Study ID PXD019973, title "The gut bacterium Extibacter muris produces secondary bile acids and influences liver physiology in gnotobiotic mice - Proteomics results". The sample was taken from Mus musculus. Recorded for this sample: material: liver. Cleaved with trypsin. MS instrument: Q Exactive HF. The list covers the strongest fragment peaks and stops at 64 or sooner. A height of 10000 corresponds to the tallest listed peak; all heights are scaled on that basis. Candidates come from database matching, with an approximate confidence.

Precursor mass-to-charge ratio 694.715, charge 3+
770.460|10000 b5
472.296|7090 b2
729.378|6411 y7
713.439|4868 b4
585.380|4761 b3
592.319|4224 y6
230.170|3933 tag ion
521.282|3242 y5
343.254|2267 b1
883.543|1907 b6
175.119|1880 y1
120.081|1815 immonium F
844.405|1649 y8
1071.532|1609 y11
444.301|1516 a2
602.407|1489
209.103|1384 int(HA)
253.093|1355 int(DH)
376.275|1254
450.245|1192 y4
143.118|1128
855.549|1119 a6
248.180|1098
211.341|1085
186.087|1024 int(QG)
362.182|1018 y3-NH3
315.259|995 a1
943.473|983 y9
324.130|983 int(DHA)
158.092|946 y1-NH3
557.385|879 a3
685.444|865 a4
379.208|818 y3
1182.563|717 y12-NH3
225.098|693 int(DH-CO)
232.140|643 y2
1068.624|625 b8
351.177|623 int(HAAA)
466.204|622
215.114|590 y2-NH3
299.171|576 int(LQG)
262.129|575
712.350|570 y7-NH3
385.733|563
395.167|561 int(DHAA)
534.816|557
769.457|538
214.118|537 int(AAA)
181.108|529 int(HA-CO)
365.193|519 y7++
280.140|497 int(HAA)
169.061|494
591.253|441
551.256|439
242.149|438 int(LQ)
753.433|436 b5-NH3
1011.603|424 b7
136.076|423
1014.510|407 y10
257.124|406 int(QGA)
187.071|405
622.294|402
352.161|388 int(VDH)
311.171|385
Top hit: (+229.16)-LELQGIQGAVDHAAAFGR, confident
Elemental formula: C89[13C]4H149N26[15N]O27
Bond coverage: 17 of 17
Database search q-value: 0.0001
Protein match: Glyoxalase domain-containing protein 4 (Glod4, Q9CPV4)
Organism: Mus musculus
Observed mass: 2081.123 Da
Order taken from the database: none